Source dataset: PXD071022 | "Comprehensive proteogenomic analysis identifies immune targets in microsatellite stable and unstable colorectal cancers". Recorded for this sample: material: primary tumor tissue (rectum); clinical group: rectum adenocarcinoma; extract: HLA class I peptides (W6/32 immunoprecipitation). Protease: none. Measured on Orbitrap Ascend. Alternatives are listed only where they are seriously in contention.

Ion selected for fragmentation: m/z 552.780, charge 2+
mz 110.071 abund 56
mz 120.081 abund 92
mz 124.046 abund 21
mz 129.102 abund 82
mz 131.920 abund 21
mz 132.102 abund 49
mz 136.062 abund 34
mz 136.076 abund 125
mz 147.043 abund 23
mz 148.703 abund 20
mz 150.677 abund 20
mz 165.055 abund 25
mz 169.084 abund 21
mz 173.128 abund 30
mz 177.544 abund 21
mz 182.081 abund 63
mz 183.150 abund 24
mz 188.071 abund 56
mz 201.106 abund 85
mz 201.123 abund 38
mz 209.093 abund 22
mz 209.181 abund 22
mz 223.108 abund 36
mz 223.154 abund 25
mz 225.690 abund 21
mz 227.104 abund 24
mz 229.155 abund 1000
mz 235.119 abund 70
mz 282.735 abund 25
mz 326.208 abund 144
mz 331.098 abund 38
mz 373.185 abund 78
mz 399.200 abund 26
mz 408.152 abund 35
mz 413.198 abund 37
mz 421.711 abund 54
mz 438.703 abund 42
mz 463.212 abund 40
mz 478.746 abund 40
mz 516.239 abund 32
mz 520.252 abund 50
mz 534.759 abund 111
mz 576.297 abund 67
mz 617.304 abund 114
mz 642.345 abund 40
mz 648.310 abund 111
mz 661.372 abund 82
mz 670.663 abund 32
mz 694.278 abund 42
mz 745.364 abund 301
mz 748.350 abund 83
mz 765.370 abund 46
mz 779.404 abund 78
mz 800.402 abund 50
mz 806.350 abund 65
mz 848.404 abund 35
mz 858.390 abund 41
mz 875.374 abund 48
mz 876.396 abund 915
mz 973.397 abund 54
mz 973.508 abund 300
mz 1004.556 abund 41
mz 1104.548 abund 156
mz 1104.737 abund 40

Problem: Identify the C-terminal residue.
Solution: Leucine or isoleucine (L/I)

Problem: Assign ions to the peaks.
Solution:
y1 +L	132.102
y2 +P	229.155
y6	642.345
y7 +H	779.404
y9 +PP	973.508
b4	463.212
b5 +I	576.297
b7 +GD	748.350
b8 +Q	876.396
b8(2+)	438.703
y9-NH3(2+)	478.746
b8-H2O	858.390
a2	201.106
a8	848.404
precursor	1104.548
internal-PH	235.119
internal-PHIGD	520.252
internal-PPHIGD	617.304
internal-PHIGDQ	648.310
imm H	110.071

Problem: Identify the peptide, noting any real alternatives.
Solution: MPPHIGDQPL, probability 99%

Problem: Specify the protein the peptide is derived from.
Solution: Flavin reductase (NADPH) (BLVRB, P30043), residues 150 to 159.

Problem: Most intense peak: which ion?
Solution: m/z 229.155 corresponds to y2, i.e. the last 2 residues (PL), charge 1+.